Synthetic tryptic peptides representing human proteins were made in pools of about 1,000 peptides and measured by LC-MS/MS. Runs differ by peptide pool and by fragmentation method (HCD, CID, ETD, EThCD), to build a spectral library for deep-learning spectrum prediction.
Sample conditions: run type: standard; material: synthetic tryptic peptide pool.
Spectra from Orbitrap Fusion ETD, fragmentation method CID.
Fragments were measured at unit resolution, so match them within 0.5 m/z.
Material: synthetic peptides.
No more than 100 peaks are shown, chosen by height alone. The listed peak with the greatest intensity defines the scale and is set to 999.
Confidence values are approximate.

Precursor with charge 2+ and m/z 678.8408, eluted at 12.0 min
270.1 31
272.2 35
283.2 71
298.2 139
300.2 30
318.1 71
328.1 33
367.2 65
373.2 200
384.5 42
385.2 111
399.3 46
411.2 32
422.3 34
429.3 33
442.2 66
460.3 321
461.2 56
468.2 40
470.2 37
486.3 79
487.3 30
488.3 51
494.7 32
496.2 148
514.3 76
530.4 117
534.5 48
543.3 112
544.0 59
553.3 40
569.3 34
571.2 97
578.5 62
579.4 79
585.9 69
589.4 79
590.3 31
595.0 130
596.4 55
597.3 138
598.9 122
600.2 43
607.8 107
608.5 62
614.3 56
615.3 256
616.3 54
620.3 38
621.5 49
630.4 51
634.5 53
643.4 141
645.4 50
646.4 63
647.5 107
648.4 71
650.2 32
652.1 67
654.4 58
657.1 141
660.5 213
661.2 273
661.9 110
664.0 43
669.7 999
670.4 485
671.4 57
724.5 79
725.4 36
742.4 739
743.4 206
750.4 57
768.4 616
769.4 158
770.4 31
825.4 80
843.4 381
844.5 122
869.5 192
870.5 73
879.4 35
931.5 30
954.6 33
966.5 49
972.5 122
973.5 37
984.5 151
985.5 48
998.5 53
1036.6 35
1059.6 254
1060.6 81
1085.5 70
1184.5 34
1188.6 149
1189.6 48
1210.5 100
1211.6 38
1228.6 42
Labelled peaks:
270.1  a3
298.2  b3
367.2  b4-H2O
373.2  y3
385.2  b4
460.3  y4
461.2  y4 iso1
486.3  a5
496.2  b5-H2O
514.3  b5
530.4  y10 2+
571.2  y5-NH3
595.0  y11 2+
597.3  b6-H2O
615.3  b6
616.3  b6 iso1
645.4  y6
669.7  precursor-H2O 2+
724.5  y7-H2O
742.4  y7
743.4  y7 iso1
825.4  y8-H2O
843.4  y8
844.5  y8 iso1
879.4  b9-H2O
954.6  y9-H2O
966.5  b10-H2O
972.5  y9
973.5  y9 iso1
984.5  b10
985.5  b10 iso1
1059.6  y10
1060.6  y10 iso1
1188.6  y11
1189.6  y11 iso1
1210.5  b12
1211.6  b12 iso1
ID: (+26)-AAESETPGKSPEK (0.90)
Mods: an acetaldehyde adduct on the N-terminus | Mass error: +7.5 ppm | Cleavages seen: 9 of 12 | Neutral mass: 1355.667 Da